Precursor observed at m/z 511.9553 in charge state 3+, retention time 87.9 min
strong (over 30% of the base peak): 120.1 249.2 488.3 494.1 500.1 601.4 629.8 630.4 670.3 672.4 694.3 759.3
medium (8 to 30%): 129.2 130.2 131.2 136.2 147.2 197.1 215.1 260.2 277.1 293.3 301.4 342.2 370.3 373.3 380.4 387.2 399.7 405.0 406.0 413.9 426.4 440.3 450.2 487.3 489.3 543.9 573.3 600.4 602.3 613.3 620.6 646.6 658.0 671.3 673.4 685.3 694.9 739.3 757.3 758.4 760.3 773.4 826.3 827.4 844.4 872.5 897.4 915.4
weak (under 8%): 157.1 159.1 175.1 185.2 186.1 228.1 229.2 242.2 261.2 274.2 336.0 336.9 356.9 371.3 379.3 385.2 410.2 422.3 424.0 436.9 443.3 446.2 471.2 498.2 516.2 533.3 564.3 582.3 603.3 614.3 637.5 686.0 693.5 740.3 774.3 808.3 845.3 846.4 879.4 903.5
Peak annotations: [(147.2, "y1 +K"), (260.2, "y2 +L"), (373.3, "y3 +I"), (488.3, "y4 +N[Deamidated]"), (601.4, "y5 +I"), (301.4, "y5++"), (672.4, "y6 +A"), (759.3, "y7 +S"), (380.4, "y7++"), (846.4, "y8 +S"), (903.5, "y9 +G"), (582.3, "y11++ +PY"), (646.6, "y12++ +K"), (186.1, "b3++ +ELK"), (694.3, "b13++"), (242.2, "y2-H2O"), (613.3, "b5-H2O"), (670.3, "b6-H2O"), (757.3, "b7-H2O"), (844.4, "b8-H2O"), (915.4, "b9-H2O"), (215.1, "a2"), (440.3, "a4"), (136.2, "immonium Y"), (489.3, "y4 isotope"), (602.3, "y5 isotope"), (673.4, "y6 isotope"), (758.4, "b7-H2O isotope"), (760.3, "y7 isotope"), (845.3, "b8-H2O isotope")]
Candidate: ELKPYGSSAIN[Deamidated]ILK - 99%
Mods: deamidation on N11 | Theoretical neutral mass: 1532.8450 Da | Precursor mass error: -0.6 ppm | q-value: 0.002 | Observed mass: 1532.844 Da

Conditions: The protease here was trypsin. MS2 fragmentation method: HCD. Fragments were measured at unit resolution, so match them within 0.5 m/z.